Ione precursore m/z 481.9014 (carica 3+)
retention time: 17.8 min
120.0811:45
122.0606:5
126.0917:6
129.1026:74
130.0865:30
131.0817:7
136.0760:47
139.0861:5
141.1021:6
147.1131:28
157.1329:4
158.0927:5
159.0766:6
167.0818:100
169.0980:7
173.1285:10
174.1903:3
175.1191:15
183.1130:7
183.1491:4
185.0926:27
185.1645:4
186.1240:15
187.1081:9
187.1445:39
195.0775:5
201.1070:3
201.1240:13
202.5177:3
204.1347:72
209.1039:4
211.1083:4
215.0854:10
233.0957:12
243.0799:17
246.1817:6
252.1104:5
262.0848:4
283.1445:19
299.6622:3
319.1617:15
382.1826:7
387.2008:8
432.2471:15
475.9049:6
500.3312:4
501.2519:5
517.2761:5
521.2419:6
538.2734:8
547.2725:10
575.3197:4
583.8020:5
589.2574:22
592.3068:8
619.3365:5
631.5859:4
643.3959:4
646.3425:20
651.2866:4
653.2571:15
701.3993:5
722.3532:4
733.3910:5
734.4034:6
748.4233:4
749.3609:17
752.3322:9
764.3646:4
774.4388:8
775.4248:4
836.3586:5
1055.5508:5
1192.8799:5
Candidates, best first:
#1 EMGTNHKVN[Deamidated]IDGK (prob. 0.99)
Modified residues: deamidation on N9
Mass error: -0.0 ppm
Bonds covered: 8 of 12
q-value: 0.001
Order not fixed by the main ion series: E1-M2, G3-H6
Matched peaks: 147.1131 y1; 204.1347 y2; 319.1617 y3; 432.2471 y4; 547.2725 y5; 646.3425 y6; 774.4388 y7; 592.3068 y11++; 129.1026 y1-H2O; 130.0865 y1-NH3; 186.1240 y2-H2O; 187.1081 y2-NH3; 243.0799 b2-H2O; 233.0957 a2; 722.3532 prec++

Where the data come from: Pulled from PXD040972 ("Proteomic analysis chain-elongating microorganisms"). The sample: organism: Clostridium kluyveri-dominated enrichment culture; material: cell pellet; medium: mineral medium. Digested with trypsin. MS/MS on Q Exactive, fragmentation by HCD.